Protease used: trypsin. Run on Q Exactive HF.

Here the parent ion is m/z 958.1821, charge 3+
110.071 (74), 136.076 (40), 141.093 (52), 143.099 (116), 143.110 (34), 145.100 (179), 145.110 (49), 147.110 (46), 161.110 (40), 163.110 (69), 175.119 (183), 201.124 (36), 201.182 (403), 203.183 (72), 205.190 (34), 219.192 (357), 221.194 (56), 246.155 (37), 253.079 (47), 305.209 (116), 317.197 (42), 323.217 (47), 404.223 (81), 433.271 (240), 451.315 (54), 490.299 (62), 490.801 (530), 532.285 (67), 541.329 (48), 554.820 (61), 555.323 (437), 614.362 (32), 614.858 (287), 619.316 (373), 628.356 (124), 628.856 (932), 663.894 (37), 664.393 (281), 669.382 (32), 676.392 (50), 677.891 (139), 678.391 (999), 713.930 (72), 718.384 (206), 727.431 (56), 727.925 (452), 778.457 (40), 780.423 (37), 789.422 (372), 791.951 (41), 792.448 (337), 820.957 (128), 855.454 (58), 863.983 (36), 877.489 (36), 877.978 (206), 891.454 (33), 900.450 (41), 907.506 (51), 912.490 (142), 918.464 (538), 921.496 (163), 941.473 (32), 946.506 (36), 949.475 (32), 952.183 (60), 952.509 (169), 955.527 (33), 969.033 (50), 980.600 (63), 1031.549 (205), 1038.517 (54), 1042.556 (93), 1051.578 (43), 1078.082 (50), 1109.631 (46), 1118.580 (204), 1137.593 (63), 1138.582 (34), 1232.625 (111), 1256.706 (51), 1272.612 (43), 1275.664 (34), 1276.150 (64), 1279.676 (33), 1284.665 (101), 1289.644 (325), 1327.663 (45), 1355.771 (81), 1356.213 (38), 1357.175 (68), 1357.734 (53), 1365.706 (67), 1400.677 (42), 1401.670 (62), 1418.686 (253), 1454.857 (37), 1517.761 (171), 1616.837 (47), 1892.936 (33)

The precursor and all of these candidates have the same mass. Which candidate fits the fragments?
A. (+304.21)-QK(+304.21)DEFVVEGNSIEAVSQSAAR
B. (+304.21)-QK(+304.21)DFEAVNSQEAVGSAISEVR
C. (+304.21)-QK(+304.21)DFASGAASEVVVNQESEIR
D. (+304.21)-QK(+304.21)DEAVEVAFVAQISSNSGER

A ((+304.21)-QK(+304.21)DEFVVEGNSIEAVSQSAAR).

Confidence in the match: confident
Assignments: 175.119 -> y1; 201.124 -> int. SI; 246.155 -> y2; 317.197 -> y3; 404.223 -> y4; 433.271 -> b1; 490.801 -> b3++; 532.285 -> y5; 555.323 -> b4++; 619.316 -> y6; 628.856 -> b5++; 669.382 -> b6-H2O++; 678.391 -> b6++; 718.384 -> y7; 727.925 -> b7++; 789.422 -> y8; 792.448 -> b8++; 820.957 -> b9++; 877.978 -> b10++; 900.450 -> y9-H2O; 912.490 -> b11-H2O++; 918.464 -> y9; 921.496 -> b11++; 952.183 -> prec-H2O+++; 952.509 -> prec-NH3+++; 969.033 -> b12-H2O++; 980.600 -> b3; 1031.549 -> y10; 1042.556 -> b13++; 1078.082 -> b14++; 1109.631 -> b4; 1118.580 -> y11; 1232.625 -> y12; 1256.706 -> b5; 1272.612 -> y13-NH3; 1289.644 -> y13; 1355.771 -> b6; 1400.677 -> y14-H2O; 1401.670 -> y14-NH3; 1418.686 -> y14; 1454.857 -> b7; 1517.761 -> y15; 1616.837 -> y16; 1892.936 -> y18